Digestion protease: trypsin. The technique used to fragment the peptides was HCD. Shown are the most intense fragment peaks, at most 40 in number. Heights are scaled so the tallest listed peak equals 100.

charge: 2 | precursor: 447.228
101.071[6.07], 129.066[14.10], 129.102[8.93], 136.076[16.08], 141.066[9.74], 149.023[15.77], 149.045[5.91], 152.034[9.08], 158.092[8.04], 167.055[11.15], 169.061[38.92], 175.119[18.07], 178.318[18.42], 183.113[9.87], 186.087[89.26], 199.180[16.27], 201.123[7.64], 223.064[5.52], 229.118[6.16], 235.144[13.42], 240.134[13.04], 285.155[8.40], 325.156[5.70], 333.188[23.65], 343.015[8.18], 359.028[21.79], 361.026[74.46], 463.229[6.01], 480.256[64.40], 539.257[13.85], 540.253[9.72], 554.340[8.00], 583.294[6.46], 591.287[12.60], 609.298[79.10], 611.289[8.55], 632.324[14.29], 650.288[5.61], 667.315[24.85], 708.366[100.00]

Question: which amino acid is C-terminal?
That is arginine (R).

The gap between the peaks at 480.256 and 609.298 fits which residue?
gap=129.042; residue=glutamate (E); residue mass=129.043

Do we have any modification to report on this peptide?
No, nothing to report.

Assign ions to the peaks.
175.119: y1+
333.188: y3+
480.256: y4+
609.298: y5+
708.366: y6+
186.087: b2+
285.155: b3+
463.229: y4-NH3+
591.287: y5-H2O+
169.061: b2-NH3+
158.092: a2+
201.123: internal VE-CO
229.118: internal VE
101.071: immonium Q

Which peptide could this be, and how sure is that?
GQVEFGTR (near certain)

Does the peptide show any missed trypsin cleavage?
It has none.

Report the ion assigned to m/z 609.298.
m/z 609.298 = y5+; the last 5 residues (EFGTR), charge 1+.